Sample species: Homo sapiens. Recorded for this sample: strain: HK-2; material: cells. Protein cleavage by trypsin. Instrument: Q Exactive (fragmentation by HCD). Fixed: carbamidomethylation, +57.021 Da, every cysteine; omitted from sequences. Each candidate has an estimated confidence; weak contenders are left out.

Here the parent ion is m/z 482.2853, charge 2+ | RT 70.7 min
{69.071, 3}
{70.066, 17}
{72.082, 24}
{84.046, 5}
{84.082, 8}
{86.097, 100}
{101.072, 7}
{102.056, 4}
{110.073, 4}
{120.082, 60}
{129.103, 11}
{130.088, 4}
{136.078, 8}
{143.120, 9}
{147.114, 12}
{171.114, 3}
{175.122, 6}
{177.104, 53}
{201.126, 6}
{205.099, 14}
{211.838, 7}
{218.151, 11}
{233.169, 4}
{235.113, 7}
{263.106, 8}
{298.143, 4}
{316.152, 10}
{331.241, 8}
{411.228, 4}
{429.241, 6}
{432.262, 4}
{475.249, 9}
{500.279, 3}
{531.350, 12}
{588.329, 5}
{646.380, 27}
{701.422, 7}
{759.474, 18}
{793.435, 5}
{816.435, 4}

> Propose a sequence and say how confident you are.
GFIDSIIAK
Estimated confidence: 0.99
Alternative assignments: n/a

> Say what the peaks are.
immonium K-NH3 (84.082), immonium L/I (86.097), immonium F (120.082), y1-H2O+ (129.103), y1-NH3+ (130.088), y1+ (147.114), a2+ (177.104), y2-NH3+ (201.126), b2+ (205.099), y2+ (218.151), int(IDS-H2O) (298.143), int(IDS) (316.152), y3+ (331.241), int(IDSI) (429.241), y5+ (531.350), y6+ (646.380), y7+ (759.474)

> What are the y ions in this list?
y1, y2, y3, y5, y6 and y7.

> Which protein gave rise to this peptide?
ATP-binding cassette sub-family D member 3 (ABCD3, P28288), residues 314 to 322.

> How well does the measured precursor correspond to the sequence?
Referenced to the computed m/z of 482.2791, the error is +12.8 ppm.